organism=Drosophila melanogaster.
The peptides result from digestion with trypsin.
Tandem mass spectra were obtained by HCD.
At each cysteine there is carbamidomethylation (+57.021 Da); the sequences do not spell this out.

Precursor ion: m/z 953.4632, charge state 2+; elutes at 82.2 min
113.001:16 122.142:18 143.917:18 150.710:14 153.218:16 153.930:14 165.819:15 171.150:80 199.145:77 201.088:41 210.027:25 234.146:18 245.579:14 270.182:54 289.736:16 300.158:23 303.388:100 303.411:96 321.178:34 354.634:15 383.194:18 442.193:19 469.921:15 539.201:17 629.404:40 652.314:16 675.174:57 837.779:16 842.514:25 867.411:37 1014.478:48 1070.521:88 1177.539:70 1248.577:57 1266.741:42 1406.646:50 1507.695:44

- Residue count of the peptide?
  Number of residues: 18.

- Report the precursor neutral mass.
  That works out to 1904.912 Da: (m/z − 1.00728) × 2.

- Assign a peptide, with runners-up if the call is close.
  VVAETGTAYFNTETTSSK, probability 99%

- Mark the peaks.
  {"a2+": 171.150, "b2+": 199.145, "int(AE)": 201.088, "y2+": 234.146, "b3+": 270.182, "int(VAE)": 300.158, "y3+": 321.178, "y6+": 652.314, "y8+": 867.411, "y9+": 1014.478, "y10+": 1177.539, "y11+": 1248.577, "y13+": 1406.646, "y14+": 1507.695}

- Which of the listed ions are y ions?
  y2, y3, y6, y8, y9, y10, y11, y13 and y14.

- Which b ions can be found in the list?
  b2 and b3.

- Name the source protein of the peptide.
  LP12049p (Dmel\CG5506, Q9VVM2), residues 69 to 86.

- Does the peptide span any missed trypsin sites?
  No missed sites.